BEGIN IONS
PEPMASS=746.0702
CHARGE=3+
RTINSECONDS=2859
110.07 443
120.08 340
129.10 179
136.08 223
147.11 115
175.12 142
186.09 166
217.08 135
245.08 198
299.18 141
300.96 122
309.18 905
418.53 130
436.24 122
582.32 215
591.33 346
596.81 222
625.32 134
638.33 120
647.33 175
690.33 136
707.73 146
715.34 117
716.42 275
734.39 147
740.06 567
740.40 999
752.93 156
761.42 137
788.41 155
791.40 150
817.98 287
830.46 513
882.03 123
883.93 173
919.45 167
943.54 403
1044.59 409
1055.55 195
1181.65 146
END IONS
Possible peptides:
1) DEDNKLQLVHTLNGSGLAVGR [99%]
Modifications: none; Error: +12.5 ppm; Intensity explained: 64%; Bond coverage: 11 of 20; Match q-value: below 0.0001; Observed mass: 2235.189 Da
Peak assignments:
- 175.12: y1
- 716.42: y8
- 830.46: y9
- 943.54: y10
- 1044.59: y11
- 1181.65: y12
- 591.33: y12^2+
- 817.98: y16^2+
- 882.03: y17^2+
- 707.73: y20^3+
- 245.08: b2
- 715.34: b6
- 1055.55: b9
- 596.81: b10^2+
- 647.33: b11^2+
- 582.32: y12-18^2+
- 752.93: y15-17^2+
- 638.33: b11-18^2+
- 217.08: a2
- 740.06: precursor-18^3+
- 740.40: precursor-17^3+
- 110.07: imm H

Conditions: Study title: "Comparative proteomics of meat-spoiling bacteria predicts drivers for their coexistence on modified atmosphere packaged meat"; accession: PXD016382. Recorded for this sample: material: bacterial cells; medium: meat simulation medium; time: exponential growth phase. Proteins were digested with trypsin. The instrument was Q Exactive HF-X, and the fragmentation method was HCD.